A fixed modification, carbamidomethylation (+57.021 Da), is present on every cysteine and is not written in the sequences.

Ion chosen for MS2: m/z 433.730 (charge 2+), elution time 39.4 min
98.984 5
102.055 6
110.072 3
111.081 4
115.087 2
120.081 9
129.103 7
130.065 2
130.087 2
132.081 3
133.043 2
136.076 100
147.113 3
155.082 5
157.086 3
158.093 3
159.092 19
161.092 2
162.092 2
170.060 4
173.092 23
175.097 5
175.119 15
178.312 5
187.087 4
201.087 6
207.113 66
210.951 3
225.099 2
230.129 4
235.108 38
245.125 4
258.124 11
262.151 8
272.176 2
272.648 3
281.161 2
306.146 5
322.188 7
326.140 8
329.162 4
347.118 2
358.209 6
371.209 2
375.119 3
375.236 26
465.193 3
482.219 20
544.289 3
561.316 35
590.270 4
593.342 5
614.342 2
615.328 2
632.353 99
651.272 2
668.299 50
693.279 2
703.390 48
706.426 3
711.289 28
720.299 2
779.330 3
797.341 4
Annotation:
175.119 y1+ +R
262.151 y2+ +S
375.236 y3+ +L
561.316 y4+ +W
281.161 y4++
632.353 y5+ +A
703.390 y6+ +A
235.108 b2+ +YA
306.146 b3+ +A
158.093 y1-NH3+
245.125 y2-NH3+
358.209 y3-NH3+
544.289 y4-NH3+
272.648 y4-NH3++
614.342 y5-H2O+
615.328 y5-NH3+
207.113 a2+
230.129 internal AW-CO
258.124 internal AW
329.162 internal AAW
371.209 internal AWL
136.076 Y immonium
159.092 W immonium
Peptide: YAAWLSR
Probability: 0.99
PTMs: none
Molecular formula: C41H59N11O10
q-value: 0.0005
Precursor neutral mass: 865.445 Da

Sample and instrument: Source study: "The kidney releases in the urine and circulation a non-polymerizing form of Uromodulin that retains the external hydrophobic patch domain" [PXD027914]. The biological source of the sample is Homo sapiens. Experimental condition: method: Orbitrap Fusion Lumos, trypsin digest, EThcD. The protease here was trypsin. Frag. method: HCD.